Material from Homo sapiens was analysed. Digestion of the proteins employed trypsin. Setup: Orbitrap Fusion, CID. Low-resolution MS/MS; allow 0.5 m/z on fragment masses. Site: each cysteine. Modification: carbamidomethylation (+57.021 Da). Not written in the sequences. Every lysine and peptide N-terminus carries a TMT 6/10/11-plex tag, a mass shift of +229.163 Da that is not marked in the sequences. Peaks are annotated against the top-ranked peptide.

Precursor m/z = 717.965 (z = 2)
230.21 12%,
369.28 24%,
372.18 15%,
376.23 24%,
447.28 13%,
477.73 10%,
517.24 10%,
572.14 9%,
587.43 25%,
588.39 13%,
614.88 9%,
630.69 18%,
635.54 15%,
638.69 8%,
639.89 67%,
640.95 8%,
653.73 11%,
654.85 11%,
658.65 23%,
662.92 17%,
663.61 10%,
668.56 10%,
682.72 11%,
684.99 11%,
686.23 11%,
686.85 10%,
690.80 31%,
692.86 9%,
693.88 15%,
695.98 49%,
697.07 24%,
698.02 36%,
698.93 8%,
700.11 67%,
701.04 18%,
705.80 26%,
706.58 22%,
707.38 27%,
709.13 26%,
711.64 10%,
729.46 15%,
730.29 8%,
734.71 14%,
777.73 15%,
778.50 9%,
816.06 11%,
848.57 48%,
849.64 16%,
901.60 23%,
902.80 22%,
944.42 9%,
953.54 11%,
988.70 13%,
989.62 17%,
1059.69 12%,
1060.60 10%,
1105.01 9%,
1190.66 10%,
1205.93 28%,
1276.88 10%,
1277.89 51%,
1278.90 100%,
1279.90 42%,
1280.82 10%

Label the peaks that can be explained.
376.23 [y1 +K]; 447.28 [y2 +A]; 635.54 [y4 +TS]; 777.73 [y6 +AA]; 848.57 [y7 +A]; 587.43 [b1 +K]; 658.65 [b2 +A]; 729.46 [b3 +A]; 901.60 [b5 +AT]; 988.70 [b6 +S]; 1059.69 [b7 +A]; 711.64 [b3-18]; 630.69 [a2]; 709.13 [precursor-18^2]; 730.29 [b3 M+1]; 849.64 [y7 M+1]; 1060.60 [b7 M+1]

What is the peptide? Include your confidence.
KAAATSAK
Confidence: 99%
Next best: -

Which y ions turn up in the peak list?
y1, y2, y4, y6 and y7.

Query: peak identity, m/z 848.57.
You are looking at y7 at m/z 848.57, which corresponds to the last 7 residues (AAATSAK), charge 1+.

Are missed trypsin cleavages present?
1, namely after K1.